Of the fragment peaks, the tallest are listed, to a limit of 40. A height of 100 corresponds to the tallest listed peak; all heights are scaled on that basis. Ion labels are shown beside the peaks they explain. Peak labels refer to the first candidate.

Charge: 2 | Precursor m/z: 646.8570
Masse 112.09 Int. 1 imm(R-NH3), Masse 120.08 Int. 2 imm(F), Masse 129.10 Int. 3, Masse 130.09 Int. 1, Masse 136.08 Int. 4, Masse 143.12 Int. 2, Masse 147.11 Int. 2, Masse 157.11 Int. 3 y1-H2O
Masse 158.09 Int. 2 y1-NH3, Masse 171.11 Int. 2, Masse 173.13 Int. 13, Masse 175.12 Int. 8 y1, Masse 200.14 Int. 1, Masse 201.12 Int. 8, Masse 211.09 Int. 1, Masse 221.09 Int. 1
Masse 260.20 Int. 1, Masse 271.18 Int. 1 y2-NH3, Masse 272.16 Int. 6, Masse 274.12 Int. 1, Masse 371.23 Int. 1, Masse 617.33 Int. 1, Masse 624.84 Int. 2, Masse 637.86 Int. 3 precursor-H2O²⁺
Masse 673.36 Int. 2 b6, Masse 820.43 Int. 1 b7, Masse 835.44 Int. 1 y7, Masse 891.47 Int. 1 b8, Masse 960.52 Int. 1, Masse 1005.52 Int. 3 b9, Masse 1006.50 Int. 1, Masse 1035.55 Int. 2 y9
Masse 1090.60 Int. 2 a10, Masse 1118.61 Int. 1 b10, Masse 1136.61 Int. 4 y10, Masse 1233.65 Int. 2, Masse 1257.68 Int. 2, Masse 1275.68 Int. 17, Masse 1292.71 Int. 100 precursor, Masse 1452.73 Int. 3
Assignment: RTSLSQFANIR
Chance of being right: 90%
PTMs: none
Theoretical neutral mass: 1291.6997 Da
Precursor error: -0.2 ppm
Share of listed intensity explained: 64%
Cleavages seen: 8 of 10
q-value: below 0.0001
Species: Bacillus subtilis
Measured neutral mass: 1291.699 Da

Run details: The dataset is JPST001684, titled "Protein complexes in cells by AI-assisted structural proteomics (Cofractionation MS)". Sample species: Bacillus subtilis subsp. subtilis str. 168. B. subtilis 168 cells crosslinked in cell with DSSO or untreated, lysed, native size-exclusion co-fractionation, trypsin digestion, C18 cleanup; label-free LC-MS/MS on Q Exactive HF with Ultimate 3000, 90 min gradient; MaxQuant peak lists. Sample conditions: strain: 168. Proteolytic enzyme: trypsin.